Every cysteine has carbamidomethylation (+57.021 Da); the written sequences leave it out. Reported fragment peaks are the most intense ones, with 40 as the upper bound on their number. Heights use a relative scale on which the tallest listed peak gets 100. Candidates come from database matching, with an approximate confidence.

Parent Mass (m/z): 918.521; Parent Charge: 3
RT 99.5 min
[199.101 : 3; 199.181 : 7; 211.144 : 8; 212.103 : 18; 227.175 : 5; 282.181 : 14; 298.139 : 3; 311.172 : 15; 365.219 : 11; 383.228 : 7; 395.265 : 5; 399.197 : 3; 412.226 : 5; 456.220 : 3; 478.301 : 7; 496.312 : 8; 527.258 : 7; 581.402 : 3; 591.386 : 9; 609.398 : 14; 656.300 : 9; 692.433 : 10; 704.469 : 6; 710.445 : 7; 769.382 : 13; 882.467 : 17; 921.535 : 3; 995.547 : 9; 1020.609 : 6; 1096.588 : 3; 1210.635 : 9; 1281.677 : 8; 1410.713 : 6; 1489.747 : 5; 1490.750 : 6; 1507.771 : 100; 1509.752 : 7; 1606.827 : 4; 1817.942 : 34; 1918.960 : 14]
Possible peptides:
#1 LLPLATILTPNVPEANTLLLEAGHDK: almost certain, 99%
Modifications: none; Molecular formula: C125H209N31O38; Calculated mass: 2752.5375 Da; Backbone bonds with an ion: 17 of 25; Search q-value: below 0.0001; Protein match: Uncharacterized protein (SMACR_02123, A0A8S8ZW68); Position in protein: 49-74
Annotation:
1507.771	y14
1817.942	y17
212.103	int PN
882.467	y8
311.172	int PNV
282.181	int PLA
609.398	b6
1918.960	y18
769.382	y7
656.300	y6
1210.635	y11
995.547	y9
591.386	b6-H2O
496.312	int PLATI
1281.677	y12
211.144	int LP
199.181	a2
383.228	int PLAT
527.258	y5
704.469	b7-H2O
1490.750	y14-NH3
1410.713	y13
227.175	b2
1489.747	y14-H2O
395.265	int LPLA
1606.827	y15
456.220	y4
298.139	int PEA
1096.588	y10
581.402	a6
399.197	y3

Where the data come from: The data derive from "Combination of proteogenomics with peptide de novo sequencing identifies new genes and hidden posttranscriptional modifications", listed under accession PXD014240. Biological source: Sordaria macrospora. Conditions of this sample: strain: R19027 (wild type); genotype: wild type; genome: PRJNA391581; material: mycelium; time: 7 days; medium: BMM liquid medium; method: trypsin digestion, pH 8. Protease: trypsin.